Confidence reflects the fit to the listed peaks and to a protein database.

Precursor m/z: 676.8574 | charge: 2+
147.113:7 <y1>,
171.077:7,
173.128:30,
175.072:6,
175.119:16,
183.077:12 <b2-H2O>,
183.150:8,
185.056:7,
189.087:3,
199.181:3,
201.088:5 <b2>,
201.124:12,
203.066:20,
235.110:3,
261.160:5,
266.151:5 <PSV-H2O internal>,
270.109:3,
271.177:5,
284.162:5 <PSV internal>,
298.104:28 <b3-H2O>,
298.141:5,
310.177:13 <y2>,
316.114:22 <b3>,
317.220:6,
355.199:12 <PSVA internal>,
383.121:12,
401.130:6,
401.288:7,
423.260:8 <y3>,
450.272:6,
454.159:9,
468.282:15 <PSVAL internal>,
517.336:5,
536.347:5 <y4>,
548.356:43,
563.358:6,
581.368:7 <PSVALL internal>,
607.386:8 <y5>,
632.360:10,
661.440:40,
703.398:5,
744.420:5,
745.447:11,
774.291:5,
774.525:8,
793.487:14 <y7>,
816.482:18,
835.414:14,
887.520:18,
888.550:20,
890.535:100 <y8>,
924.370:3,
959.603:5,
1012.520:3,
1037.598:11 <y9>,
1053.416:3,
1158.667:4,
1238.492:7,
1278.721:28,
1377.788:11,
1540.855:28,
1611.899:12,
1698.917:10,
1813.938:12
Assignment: [+42.0106]-ASDFPSVALLYK [99%]
Error: -1.6 ppm | Share of listed intensity explained: 35% | Bond coverage: 9 of 11 | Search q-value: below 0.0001 | Protein: Macro domain-containing protein (BJF96_g5468, A0AA44WKA8) | Protein positions: 2-13

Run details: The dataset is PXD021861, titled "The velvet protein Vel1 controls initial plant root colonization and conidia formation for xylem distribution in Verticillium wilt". The biological material was derived from Verticillium dahliae JR2. Digestion of the proteins employed trypsin. Data were collected on Q Exactive HF. Fragment peaks have been charge-reduced to 1+ wherever their charge could be determined.